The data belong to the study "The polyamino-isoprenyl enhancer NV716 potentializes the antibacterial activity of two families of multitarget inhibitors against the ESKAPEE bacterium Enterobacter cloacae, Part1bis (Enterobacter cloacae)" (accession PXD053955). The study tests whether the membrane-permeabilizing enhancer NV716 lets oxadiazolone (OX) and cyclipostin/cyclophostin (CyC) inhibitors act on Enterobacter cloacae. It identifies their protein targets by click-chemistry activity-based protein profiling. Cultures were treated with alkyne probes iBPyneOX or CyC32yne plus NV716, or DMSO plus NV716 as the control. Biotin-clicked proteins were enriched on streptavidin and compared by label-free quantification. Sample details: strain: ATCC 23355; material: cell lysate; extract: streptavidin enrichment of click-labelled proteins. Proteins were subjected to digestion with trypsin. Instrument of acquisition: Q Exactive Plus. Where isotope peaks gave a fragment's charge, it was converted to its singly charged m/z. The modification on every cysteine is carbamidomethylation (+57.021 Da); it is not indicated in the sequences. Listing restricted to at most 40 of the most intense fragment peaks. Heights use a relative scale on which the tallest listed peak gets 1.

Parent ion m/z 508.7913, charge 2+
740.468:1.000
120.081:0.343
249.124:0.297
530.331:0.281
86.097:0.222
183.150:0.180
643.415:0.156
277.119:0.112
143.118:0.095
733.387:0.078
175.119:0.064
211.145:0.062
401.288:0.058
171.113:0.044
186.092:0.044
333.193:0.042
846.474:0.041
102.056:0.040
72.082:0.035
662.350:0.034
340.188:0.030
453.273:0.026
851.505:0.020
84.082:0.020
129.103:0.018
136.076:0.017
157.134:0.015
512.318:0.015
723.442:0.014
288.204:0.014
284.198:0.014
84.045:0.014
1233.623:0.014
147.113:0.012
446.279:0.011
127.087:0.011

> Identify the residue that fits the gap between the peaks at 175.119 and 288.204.
With a residue mass of 113.084, leucine or isoleucine (L/I) matches the gap of 113.085.

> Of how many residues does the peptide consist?
The peptide is 8 residues long.

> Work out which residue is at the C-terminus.
Arginine [R].

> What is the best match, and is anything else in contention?
FEPIELIR - 0.99

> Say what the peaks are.
mz,ion
84.045,immonium E-H2O
86.097,immonium L/I
102.056,immonium E
120.081,immonium F
175.119,y1
183.150,int(PI-CO)
211.145,int(PI)
249.124,a2
277.119,b2
288.204,y2
340.188,int(EPI)
401.288,y3
453.273,int(PIEL)
512.318,y4-H2O
530.331,y4
643.415,y5
723.442,y6-NH3
740.468,y6
851.505,y7-H2O

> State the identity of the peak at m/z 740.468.
The m/z 740.468 peak is y6, meaning the last 6 residues (PIELIR), charge 1+.

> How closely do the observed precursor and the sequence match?
The m/z should be 508.7924 in theory, so the error is -2.1 ppm.